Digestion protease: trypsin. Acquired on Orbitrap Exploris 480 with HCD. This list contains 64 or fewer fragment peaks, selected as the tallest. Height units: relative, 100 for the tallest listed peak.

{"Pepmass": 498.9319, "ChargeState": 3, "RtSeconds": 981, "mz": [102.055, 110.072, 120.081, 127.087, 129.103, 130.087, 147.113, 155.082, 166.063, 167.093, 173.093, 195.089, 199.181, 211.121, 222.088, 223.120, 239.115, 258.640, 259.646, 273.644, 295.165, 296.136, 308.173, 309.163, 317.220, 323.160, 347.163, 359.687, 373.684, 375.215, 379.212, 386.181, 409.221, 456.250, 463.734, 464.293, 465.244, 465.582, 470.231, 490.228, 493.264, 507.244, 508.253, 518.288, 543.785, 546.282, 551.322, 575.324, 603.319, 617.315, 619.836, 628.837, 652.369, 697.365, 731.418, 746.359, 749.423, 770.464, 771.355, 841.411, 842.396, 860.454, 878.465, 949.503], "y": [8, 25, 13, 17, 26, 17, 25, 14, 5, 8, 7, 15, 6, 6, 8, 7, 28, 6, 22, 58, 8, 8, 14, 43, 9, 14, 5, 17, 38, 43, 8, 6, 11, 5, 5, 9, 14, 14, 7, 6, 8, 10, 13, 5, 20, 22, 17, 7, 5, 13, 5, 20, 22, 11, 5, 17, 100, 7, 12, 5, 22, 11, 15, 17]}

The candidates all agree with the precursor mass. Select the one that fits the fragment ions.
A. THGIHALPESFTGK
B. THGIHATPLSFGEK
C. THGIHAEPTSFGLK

Candidate C, THGIHAEPTSFGLK. Matched b and y ions per candidate: 13 for A, 15 for B and 21 for C.

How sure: 99%
Assigned peaks:
102.055,imm E
110.072,imm H
120.081,imm F
129.103,y1-H2O
130.087,y1-NH3
147.113,y1
167.093,internal HG-CO
195.089,internal HG
211.121,a2
239.115,b2
273.644,b5++
296.136,b3
308.173,internal HGI
309.163,b6++
317.220,y3
373.684,b7++
375.215,y7++
379.212,internal GIHA
409.221,b4
463.734,b9-H2O++
464.293,y4
465.244,y13+++
465.582,y13+++ M+1
490.228,internal PTSFG
507.244,b10-H2O++
518.288,a5
543.785,y10++
546.282,b5
551.322,y5
603.319,internal PTSFGL
617.315,b6
619.836,y12-H2O++
628.837,y12++
652.369,y6
697.365,y13++
731.418,y7-H2O
746.359,b7
749.423,y7
860.454,y8-H2O
878.465,y8
949.503,y9